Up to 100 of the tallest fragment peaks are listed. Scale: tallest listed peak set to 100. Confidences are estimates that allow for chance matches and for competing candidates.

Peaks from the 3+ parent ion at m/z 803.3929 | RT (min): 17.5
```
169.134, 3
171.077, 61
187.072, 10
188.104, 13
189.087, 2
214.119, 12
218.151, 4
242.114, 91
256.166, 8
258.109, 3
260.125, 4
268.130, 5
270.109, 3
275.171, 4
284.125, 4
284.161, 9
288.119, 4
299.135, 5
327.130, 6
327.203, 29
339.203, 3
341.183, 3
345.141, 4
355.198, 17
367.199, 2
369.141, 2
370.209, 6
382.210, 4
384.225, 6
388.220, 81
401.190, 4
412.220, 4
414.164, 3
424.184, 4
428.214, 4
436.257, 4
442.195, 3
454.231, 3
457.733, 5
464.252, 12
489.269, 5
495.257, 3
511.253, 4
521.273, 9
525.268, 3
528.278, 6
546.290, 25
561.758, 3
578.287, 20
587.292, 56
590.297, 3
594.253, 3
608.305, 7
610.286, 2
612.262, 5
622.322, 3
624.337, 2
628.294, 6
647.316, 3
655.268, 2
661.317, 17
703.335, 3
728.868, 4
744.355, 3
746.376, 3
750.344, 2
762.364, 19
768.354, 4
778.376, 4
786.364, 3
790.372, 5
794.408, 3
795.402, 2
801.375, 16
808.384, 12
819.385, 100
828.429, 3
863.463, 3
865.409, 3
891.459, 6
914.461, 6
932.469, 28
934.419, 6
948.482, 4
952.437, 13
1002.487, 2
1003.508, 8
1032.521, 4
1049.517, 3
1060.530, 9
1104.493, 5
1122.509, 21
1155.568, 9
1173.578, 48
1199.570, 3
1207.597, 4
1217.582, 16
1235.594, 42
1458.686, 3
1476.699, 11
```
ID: GETGPP[+15.9949]GPVGSP[+15.9949]GLP[+15.9949]GAIGTDGTP[+15.9949]GAK
Probability: 0.75
Alternatives: none found
Precursor neutral mass: 2407.157 Da
Peak assignments: 819.385 -> y9; 242.114 -> int. P[+15.9949]GA; 388.220 -> y4; 171.077 -> int. P[+15.9949]G; 587.292 -> y13++; 1173.578 -> y13; 1235.594 -> b14; 932.469 -> y10; 546.290 -> y6; 1122.509 -> b13; 578.287 -> y13-H2O++; 762.364 -> y8; 355.198 -> int. LP[+15.9949]GA; 661.317 -> y7; 801.375 -> y9-H2O; 1217.582 -> b14-H2O; 952.437 -> b11; 464.252 -> int. PP[+15.9949]GPV; 808.384 -> b9; 1476.699 -> b17; 187.072 -> b2; 1060.530 -> y12; 1155.568 -> y13-H2O; 521.273 -> int. PP[+15.9949]GPVG; 284.161 -> int. P[+15.9949]GL; 1003.508 -> y11; 528.278 -> y6-H2O; 370.209 -> y4-H2O; 327.130 -> b4-H2O; 914.461 -> y10-H2O; 1104.493 -> b13-H2O; 268.130 -> int. GPP[+15.9949]; 457.733 -> y10-H2O++; 489.269 -> y5; 612.262 -> b7; 790.372 -> b9-H2O; 728.868 -> y16++; 288.119 -> b3; 412.220 -> int. P[+15.9949]GAIG; 1032.521 -> y23++; 218.151 -> y2; 260.125 -> a3; 511.253 -> int. P[+15.9949]GPVGS; 1207.597 -> a14; 424.184 -> b5-H2O; 275.171 -> y3; 345.141 -> b4; 401.190 -> y9-H2O++; 442.195 -> b5; 258.109 -> int. GSP[+15.9949]; 341.183 -> int. PVGS; 270.109 -> b3-H2O; 594.253 -> b7-H2O; 1458.686 -> b17-H2O; 744.355 -> y8-H2O; 454.231 -> int. PVGSP[+15.9949]; 525.268 -> int. P[+15.9949]GLP[+15.9949]GA; 865.409 -> b10; 367.199 -> int. P[+15.9949]GPV

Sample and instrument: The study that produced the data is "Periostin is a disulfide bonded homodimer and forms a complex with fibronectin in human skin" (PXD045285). The biological source of the sample is Homo sapiens. Sample details: material: skin; fraction: lower gel band. The proteins were cleaved with trypsin. Fragment spectra were generated by HCD and measured on Orbitrap Eclipse.